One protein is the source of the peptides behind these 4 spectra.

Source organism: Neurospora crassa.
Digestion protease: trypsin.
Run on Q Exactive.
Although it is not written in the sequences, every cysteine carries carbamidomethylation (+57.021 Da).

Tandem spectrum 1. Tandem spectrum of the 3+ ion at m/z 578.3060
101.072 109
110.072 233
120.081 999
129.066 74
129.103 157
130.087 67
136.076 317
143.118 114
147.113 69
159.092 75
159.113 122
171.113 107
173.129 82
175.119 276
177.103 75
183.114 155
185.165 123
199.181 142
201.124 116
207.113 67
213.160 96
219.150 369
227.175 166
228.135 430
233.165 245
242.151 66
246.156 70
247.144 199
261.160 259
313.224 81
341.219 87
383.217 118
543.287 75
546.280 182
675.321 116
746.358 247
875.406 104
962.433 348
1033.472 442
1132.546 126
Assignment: GAVLLFVASEAEYHAR (99%)
What each peak is: y1+ +R (175.119) | y2+ +A (246.156) | y3+ +H (383.217) | y4+ +Y (546.280) | y5+ +E (675.321) | y6+ +A (746.358) | y7+ +E (875.406) | y8+ +S (962.433) | y9+ +A (1033.472) | y10+ +V (1132.546) | b2+ +GA (129.066) | b3+ +V (228.135) | b4+ +L (341.219) | a2+ (101.072) | a4+ (313.224) | internal AV-CO (143.118) | internal AV (171.113) | internal VL-CO (185.165) | internal LL-CO (199.181) | internal VL (213.160) | internal FV-CO (219.150) | internal LL (227.175) | internal LF-CO (233.165) | internal FV (247.144) | internal LF (261.160) | immonium H (110.072) | immonium F (120.081) | immonium Y (136.076)

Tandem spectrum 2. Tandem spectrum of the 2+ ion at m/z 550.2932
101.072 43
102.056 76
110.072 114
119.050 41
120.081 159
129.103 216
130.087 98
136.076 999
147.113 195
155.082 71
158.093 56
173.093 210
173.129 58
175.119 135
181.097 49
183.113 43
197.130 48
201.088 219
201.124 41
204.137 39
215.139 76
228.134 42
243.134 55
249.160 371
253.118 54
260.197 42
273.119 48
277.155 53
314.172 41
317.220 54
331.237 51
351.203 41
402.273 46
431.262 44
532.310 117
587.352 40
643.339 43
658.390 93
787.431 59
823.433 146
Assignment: YIYQTNGIK (99%)
What each peak is: y1+ +K (147.113) | y2+ +I (260.197) | y3+ +G (317.220) | y4+ +N (431.262) | y5+ +T (532.310) | y7+ +YQ (823.433) | b2+ +YI (277.155) | y1-H2O+ (129.103) | y1-NH3+ (130.087) | y6-NH3+ (643.339) | a2+ (249.160) | internal TNG (273.119) | immonium Q (101.072) | immonium Y (136.076)

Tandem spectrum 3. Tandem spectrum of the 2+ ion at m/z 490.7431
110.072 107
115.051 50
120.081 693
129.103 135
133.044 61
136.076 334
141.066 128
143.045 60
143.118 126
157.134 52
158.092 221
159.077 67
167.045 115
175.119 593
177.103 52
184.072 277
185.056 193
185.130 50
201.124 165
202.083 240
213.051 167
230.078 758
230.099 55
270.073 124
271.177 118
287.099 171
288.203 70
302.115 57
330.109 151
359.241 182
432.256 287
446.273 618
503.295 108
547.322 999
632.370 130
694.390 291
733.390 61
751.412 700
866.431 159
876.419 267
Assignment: NDGFTSALR (99%)
What each peak is: y1+ +R (175.119) | y2+ +L (288.203) | y3+ +A (359.241) | y4+ +S (446.273) | y5+ +T (547.322) | y6+ +F (694.390) | y7+ +G (751.412) | y8+ +D (866.431) | b2+ +ND (230.078) | b3+ +G (287.099) | y1-NH3+ (158.092) | y2-NH3+ (271.177) | b2-NH3+ (213.051) | b3-NH3+ (270.073) | a2+ (202.083) | internal SA-H2O (141.066) | internal AL-CO (157.134) | internal SA (159.077) | internal AL (185.130) | immonium F (120.081)

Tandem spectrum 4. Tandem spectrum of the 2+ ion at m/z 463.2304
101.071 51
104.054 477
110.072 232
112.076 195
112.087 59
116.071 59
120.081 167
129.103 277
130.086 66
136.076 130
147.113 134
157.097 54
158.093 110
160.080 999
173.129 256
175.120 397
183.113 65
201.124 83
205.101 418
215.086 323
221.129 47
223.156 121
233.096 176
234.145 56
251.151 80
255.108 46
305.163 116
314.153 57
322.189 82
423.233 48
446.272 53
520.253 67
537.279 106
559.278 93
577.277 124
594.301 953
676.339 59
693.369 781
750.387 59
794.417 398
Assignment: MTVGNTFR (99%)
What each peak is: y1+ +R (175.120) | y2+ +F (322.189) | y3+ +T (423.233) | y4+ +N (537.279) | y5+ +G (594.301) | y6+ +V (693.369) | y7+ +T (794.417) | b2+ +MT (233.096) | y1-NH3+ (158.093) | y2-NH3+ (305.163) | y4-NH3+ (520.253) | y5-NH3+ (577.277) | y6-NH3+ (676.339) | b2-H2O+ (215.086) | b3-H2O+ (314.153) | a2+ (205.101) | internal VG-CO (129.103) | internal VG (157.097) | internal TV-CO (173.129) | internal TV-H2O (183.113) | internal TV (201.124) | immonium M (104.054) | immonium R-NH3 (112.087) | immonium F (120.081)

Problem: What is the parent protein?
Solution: Mitochondrial DNA replication protein YHM2 (NCU01689, V5INK3).

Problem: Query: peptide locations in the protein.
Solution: NDGFTSALR (56-64), GAVLLFVASEAEYHAR (91-106), MTVGNTFR (257-264), YIYQTNGIK (265-273).

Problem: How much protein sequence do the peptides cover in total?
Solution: The coverage comes to 42 of 316 residues, or 13%.